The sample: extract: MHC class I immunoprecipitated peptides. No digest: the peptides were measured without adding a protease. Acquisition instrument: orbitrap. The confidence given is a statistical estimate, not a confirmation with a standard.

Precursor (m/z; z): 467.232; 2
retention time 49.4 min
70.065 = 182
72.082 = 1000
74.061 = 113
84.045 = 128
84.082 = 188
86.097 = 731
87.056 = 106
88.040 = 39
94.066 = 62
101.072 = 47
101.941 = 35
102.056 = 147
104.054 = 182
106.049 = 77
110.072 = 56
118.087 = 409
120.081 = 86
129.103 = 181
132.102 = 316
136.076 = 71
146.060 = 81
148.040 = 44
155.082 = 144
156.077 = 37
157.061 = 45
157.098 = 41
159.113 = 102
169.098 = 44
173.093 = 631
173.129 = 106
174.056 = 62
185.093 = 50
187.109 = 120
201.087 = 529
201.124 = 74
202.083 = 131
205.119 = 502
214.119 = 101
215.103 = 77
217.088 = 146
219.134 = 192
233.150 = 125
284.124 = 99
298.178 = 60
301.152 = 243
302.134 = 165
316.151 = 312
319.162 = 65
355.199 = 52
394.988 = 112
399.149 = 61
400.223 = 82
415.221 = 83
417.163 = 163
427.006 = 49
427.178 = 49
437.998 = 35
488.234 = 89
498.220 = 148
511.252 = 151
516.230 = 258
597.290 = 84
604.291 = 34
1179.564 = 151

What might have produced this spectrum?
AETDVVNSV
Estimated confidence: near certain, 99%
Alternative assignments: none close

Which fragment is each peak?
72.08 [Imm-V], 74.06 [Imm-T], 84.05 [Imm-E-18], 87.06 [Imm-N], 88.04 [Imm-D], 102.06 [Imm-E], 118.09 [y1], 173.09 [a2], 187.11 [y2-18], 201.09 [b2], 202.08 [internal-NS], 205.12 [y2], 214.12 [internal-VN], 215.10 [internal-DV], 284.12 [b3-18], 301.15 [y3-18], 302.13 [b3], 316.15 [internal-TDV], 319.16 [y3], 399.15 [b4-18], 400.22 [y4-18], 415.22 [internal-TDVV], 417.16 [b4], 488.23 [a5], 498.22 [b5-18], 516.23 [b5], 597.29 [b6-18]

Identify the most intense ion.
The peak at m/z 72.082 is assigned to Imm-V, which represents the immonium ion of valine.